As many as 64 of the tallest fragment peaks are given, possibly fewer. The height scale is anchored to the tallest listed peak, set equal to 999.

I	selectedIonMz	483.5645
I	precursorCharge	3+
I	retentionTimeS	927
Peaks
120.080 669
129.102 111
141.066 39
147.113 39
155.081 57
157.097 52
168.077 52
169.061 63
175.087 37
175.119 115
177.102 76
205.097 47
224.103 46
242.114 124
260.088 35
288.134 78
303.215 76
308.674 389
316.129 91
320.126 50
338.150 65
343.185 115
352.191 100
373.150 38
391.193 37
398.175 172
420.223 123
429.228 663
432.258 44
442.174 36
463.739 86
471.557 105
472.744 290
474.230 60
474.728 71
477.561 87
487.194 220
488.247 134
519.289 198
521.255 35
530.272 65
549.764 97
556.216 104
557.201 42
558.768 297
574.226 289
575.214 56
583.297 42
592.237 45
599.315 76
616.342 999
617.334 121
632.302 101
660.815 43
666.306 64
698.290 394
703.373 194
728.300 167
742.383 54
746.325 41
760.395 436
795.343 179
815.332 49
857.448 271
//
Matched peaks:
  147.113 y1
  303.215 y2
  432.258 y3
  519.289 y4
  616.342 y5
  308.674 y5^2
  703.373 y6
  352.191 y6^2
  760.395 y7
  857.448 y8
  429.228 y8^2
  472.744 y9^2
  558.768 y11^2
  632.302 y12^2
  660.815 y13^2
  592.237 b6
  129.102 y1-H2O
  599.315 y5-NH3
  343.185 y6-H2O^2
  742.383 y7-H2O
  420.223 y8-H2O^2
  463.739 y9-H2O^2
  521.255 y10-H2O^2
  549.764 y11-H2O^2
  168.077 b2-H2O
  169.061 b2-NH3
  316.129 b3-NH3
  373.150 b4-NH3
  487.194 b5-H2O
  574.226 b6-H2O
  575.214 b6-NH3
  728.300 b8-H2O
  815.332 b9-H2O
  477.561 prec-H2O^3
  155.081 internal-PG
  177.102 internal-GF-CO
  205.097 internal-GF
  224.103 internal-SPG-H2O
  242.114 internal-SPG
  260.088 internal-GDS
  320.126 internal-FGD
  120.080 imm. F
Sequence: QGFGDSPGSPSERK
Est. probability: 0.99
Calculated mass: 1447.6692 Da; Error: +1.7 ppm; Share of listed intensity explained: 78%; Protein: Protein TIC 40, chloroplastic (KIW84_054168, A0A9D4WSE0); Species: Pisum sativum; Observed mass: 1447.672 Da; Order not fixed by the main ion series: G4-D5

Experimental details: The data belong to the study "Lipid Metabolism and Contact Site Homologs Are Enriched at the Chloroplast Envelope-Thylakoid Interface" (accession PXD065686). The sample material stems from Lathyrus oleraceus. Recorded for this sample: material: chloroplast membrane fraction; extract: sucrose gradient membrane fraction, in-gel tryptic digest. The digesting enzyme was trypsin. Instrument used: Orbitrap Eclipse.